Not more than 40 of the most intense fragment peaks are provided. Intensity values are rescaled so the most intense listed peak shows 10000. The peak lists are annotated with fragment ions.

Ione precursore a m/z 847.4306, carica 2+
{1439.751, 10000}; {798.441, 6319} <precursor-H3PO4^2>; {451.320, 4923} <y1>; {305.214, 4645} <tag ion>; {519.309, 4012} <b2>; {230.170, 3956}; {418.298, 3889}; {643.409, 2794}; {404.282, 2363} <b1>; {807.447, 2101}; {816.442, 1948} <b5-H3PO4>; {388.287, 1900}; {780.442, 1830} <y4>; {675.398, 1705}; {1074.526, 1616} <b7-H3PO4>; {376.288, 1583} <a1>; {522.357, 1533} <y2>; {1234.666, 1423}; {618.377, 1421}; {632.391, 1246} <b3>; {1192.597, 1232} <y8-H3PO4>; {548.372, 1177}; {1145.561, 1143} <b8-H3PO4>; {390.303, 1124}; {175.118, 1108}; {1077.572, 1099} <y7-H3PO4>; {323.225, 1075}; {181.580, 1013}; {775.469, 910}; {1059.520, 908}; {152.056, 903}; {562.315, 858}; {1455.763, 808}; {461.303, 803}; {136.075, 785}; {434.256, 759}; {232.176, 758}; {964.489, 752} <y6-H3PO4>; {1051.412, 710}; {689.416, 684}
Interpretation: [TMTpro]-VDLS[Phospho]DEEAK[TMTpro]
Confidence in the match: 0.99
Theoretical neutral mass: 1692.8468 Da; Precursor error: -0.1 ppm; Intensity explained: 45%; Backbone bonds with an ion: 6 of 8; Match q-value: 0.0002; From protein: DNA polymerase delta subunit 3 (Pold3, Q9EQ28); Residues: 303-311; Neutral mass: 1692.847 Da; Residues the ladder does not order: S4-D5

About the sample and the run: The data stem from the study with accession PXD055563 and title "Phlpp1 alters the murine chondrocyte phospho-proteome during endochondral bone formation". Organism of origin: Mus musculus. Conditions of this sample: material: chondrocytes; extract: phosphopeptide enriched (Fe-NTA); fraction: 11. Proteolytic enzyme: trypsin. Analysis was carried out on Orbitrap Fusion Lumos.